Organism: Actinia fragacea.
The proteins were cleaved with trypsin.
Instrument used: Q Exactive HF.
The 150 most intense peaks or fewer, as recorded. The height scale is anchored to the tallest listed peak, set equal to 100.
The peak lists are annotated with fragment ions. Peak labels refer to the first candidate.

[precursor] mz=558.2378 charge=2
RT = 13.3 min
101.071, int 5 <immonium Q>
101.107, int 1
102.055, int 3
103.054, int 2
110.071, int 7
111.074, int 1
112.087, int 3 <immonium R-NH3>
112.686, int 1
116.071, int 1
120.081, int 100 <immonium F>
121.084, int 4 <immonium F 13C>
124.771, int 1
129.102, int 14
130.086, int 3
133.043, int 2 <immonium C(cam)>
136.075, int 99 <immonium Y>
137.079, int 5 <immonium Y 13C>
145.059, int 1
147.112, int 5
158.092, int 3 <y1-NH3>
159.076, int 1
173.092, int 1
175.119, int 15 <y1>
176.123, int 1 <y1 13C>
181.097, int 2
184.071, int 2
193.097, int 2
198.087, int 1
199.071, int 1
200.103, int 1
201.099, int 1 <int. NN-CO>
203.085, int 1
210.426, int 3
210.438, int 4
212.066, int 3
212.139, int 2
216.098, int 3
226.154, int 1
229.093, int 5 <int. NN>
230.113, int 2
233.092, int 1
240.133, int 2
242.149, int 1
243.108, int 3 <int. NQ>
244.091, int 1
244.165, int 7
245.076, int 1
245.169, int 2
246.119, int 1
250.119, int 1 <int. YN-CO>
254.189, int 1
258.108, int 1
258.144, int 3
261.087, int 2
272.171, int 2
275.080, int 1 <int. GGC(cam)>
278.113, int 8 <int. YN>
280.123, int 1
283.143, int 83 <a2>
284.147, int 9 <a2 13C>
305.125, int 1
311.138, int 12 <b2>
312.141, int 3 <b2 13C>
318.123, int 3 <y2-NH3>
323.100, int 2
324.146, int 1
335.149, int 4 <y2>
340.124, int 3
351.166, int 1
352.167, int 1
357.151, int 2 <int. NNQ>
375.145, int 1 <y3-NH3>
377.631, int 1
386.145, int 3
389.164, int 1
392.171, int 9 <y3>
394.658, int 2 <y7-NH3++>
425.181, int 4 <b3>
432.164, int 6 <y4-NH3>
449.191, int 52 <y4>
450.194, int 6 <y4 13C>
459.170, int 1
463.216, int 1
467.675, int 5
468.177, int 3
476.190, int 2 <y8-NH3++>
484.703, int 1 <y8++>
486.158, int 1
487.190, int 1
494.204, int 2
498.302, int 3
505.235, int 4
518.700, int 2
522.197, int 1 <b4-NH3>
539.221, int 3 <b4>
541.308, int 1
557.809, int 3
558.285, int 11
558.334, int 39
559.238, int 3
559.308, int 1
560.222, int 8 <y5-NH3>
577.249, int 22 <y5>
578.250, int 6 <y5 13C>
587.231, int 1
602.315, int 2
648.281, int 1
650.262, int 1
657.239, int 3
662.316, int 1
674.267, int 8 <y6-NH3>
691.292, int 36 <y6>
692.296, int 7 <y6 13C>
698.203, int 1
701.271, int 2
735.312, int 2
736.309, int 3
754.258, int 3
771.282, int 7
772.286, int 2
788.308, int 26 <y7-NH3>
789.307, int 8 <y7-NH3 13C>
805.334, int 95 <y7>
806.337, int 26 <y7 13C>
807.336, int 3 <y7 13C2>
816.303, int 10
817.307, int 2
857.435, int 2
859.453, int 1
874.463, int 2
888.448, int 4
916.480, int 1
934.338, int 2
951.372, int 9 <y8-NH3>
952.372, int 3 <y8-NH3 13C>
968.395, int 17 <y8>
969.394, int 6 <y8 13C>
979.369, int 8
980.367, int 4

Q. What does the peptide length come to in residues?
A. 9 residues.

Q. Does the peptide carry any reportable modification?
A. Yes, the peptide has carbamidomethylation on C8.

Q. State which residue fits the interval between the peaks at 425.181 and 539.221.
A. Measured gap 114.040 versus residue mass 114.043: a match to asparagine (N).

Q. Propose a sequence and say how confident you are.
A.
- FYNNQGGC(cam)R (confidence 99%)